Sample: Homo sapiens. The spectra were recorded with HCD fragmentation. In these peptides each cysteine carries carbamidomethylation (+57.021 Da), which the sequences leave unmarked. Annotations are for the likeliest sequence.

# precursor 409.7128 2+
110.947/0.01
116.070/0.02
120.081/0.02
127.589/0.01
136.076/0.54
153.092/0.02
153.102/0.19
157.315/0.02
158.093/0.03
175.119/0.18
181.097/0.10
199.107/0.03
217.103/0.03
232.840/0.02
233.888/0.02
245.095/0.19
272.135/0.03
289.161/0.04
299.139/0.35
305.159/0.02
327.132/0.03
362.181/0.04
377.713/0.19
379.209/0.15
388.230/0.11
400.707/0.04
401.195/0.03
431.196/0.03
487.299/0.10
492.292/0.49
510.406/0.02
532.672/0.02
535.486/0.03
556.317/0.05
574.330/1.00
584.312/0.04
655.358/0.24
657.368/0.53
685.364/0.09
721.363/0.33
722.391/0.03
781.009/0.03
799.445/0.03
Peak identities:
- y1-NH3, 158.093
- y1, 175.119
- b2-CH4SO, 181.097
- a2, 217.103
- b2, 245.095
- y2-NH3, 272.135
- y2, 289.161
- precursor-CH4SO++, 377.713
- y3, 388.230
- precursor-H2O++, 400.707
- precursor-NH3++, 401.195
- b4, 431.196
- y4, 487.299
- y5-H2O, 556.317
- y5, 574.330
- y6-CH4SO, 657.368
- y6, 721.363
Leading candidate: PM(+15.99)SVVNR
Confidence in the match: 0.99
Precursor error: -0.7 ppm; Bonds covered: 6 of 6; From protein: Ferrochelatase, mitochondrial (FECH, P22830); Position in protein: 266-272; Species: Homo sapiens; Precursor neutral mass: 817.411 Da